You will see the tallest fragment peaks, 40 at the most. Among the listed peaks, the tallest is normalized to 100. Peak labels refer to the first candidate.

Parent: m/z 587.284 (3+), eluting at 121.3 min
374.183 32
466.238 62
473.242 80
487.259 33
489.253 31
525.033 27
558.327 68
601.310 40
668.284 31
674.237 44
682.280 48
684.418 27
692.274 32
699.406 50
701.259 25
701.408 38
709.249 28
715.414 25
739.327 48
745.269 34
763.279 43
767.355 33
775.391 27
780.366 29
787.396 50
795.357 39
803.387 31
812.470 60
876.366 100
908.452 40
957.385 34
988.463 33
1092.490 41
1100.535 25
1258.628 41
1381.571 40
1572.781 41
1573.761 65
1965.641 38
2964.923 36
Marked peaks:
- 466.238: y4
- 668.284: y6
- 682.280: b6
- 739.327: y7
- 795.357: b7
- 908.452: b8
Best candidate: GQPFEVLIIASDDGFK, carrying an aluminium ion in place of three protons (+23.958 Da) at an undetermined site
Posterior probability: 0.40
Alternatives: something else (prob. 0.60)

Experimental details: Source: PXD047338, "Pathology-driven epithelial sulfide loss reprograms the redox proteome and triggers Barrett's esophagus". Sample species: Homo sapiens. Recorded for this sample: material: esophageal biopsy. The proteins underwent trypsin digestion. The data come from timsTOF Pro 2.